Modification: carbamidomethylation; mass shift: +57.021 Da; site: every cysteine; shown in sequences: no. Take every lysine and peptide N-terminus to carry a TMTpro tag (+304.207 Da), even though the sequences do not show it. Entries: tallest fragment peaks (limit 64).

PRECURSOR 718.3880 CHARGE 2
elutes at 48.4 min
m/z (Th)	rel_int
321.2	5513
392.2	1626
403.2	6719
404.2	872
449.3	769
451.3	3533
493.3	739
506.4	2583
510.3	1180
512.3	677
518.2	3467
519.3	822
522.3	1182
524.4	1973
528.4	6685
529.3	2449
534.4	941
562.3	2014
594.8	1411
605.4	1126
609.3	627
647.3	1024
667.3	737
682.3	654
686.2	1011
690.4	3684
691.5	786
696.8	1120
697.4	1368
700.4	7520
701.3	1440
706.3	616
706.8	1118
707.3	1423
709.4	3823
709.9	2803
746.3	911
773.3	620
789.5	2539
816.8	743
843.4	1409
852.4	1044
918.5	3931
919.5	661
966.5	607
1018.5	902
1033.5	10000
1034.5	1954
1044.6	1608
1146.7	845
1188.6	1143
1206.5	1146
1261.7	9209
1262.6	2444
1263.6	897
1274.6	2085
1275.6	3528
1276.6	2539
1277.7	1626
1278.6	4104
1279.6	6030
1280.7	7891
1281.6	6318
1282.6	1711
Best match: SGLQVEDLDR
Confidence in the match: high
Molecular formula: C54[13C]7H103N15[15N]2O22
Source protein: Folylpolyglutamate synthase, mitochondrial (FPGS, Q05932)
Protein positions: 86-95
Observed mass: 1434.761 Da
Residues the ladder does not order: none
Interpreted peaks: {"b1": 392.2, "y3": 403.2, "y3 13C": 404.2, "b2": 449.3, "y4": 518.2, "y4 13C": 519.3, "a3": 534.4, "b3": 562.3, "y5": 647.3, "b4": 690.4, "b4 13C": 691.5, "prec-H2O(2+)": 709.4, "y6": 746.3, "b5": 789.5, "b6": 918.5, "b6 13C": 919.5, "b7": 1033.5, "b7 13C": 1034.5, "y9": 1044.6, "b8": 1146.7, "b9": 1261.7, "b9 13C": 1262.6}

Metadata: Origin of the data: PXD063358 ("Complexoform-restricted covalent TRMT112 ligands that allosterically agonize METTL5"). The sample derives from Homo sapiens. Chemical proteomic (activity-based protein profiling) study of bicyclopyrrolidine acrylamide stereoprobes to find proteins they engage stereoselectively in human cancer cells, leading to a TRMT112 ligand that acts only in the METTL5 complex. These runs are fractions of one TMT multiplex from protein-directed ABPP in Ramos cells pretreated with non-alkyne competitors or DMSO and then with stereomatched alkyne probes. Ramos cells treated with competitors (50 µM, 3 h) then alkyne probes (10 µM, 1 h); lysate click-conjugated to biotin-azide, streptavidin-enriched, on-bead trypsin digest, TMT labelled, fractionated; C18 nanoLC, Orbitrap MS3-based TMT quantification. Recorded for this sample: strain: Ramos; material: cells; extract: streptavidin enrichment of probe-labelled proteins (protein-directed ABPP); method: TMT multiplex, MS3, Orbitrap; multiplexed conditions: DMSO or competitors FWG-1A, FWG-1B, FWG-2A, FWG-2B (50 µM, 3 h) followed by alkyne probes FWG-3A, FWG-3B, FWG-4A, FWG-4B (10 µM, 1 h); fraction: 04. The protease used was trypsin. Fragmentation by CID. Expect fragment mass errors of up to 0.5 m/z.